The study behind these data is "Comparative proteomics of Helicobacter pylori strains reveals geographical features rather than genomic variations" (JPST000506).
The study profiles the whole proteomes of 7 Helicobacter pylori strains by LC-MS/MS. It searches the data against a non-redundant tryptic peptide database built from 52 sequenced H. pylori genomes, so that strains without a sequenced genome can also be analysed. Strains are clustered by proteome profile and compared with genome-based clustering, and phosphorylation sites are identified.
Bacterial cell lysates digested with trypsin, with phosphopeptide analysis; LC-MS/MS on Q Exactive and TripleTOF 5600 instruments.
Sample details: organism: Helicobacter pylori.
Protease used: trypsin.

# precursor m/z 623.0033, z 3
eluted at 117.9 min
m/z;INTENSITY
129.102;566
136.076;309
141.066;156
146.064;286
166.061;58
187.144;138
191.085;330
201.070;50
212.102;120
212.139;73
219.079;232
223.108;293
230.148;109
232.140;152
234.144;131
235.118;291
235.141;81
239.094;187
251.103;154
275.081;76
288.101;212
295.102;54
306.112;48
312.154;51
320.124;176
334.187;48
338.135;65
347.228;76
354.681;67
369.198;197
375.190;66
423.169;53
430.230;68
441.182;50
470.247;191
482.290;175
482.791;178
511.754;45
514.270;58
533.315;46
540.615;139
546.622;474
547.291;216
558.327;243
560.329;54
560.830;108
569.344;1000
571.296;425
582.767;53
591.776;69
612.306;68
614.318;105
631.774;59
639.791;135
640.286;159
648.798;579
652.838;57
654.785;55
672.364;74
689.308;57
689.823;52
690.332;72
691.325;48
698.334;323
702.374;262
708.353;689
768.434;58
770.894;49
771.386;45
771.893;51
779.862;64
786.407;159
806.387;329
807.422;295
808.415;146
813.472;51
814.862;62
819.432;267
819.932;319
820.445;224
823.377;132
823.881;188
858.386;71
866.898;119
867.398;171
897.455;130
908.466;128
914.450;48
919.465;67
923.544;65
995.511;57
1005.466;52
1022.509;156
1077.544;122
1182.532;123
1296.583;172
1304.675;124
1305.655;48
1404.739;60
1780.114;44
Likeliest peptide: TKPHVNIGTIGHVDH(+57.02)GK (30%) or TKPHVNIGTIGHVD(+57.02)HGK (5%)
Assigned peaks under the best match: 612.306 = y5, 375.190 = y6++, 806.387 = y7, 919.465 = y8, 1077.544 = y10, 1304.675 = y12, 652.838 = y12++, 702.374 = y13++, 770.894 = y14++, 514.270 = y14+++, 819.432 = y15++, 546.622 = y15+++, 230.148 = b2, 129.102 = y1-H2O, 212.139 = b2-H2O, 819.932 = y15++ isotope